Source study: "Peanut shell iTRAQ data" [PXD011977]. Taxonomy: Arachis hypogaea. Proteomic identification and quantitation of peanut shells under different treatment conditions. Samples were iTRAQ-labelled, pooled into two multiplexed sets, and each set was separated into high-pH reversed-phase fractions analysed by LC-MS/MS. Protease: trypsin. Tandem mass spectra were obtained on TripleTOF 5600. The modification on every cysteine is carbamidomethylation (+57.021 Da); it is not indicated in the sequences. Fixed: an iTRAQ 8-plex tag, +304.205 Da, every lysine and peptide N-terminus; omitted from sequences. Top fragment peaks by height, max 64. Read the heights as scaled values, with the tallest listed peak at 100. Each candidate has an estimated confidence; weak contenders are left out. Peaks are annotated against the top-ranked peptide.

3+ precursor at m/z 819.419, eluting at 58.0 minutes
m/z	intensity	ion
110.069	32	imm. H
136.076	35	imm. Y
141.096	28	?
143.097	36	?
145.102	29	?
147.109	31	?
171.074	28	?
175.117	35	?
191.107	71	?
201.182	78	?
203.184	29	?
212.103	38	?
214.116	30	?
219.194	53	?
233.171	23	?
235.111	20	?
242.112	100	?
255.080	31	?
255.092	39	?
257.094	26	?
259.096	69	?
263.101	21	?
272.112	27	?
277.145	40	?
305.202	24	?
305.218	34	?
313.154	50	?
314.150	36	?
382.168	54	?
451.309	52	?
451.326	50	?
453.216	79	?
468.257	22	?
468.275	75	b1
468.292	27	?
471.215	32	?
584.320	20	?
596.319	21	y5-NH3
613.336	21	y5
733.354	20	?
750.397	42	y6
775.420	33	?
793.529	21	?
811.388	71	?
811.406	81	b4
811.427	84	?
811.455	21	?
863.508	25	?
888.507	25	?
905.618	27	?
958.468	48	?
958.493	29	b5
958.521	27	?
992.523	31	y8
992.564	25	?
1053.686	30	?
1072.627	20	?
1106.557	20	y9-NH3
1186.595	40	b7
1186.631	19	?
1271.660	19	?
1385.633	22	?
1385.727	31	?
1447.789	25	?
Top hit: YIDDFIDFMEIHRPNIN - fairly high, 90%
PTMs: only the fixed ones
Chemical formula: C105[13C]7H166N27[15N]O32S
Calculated monoisotopic mass: 2455.2149 Da
Precursor neutral mass: 2455.235 Da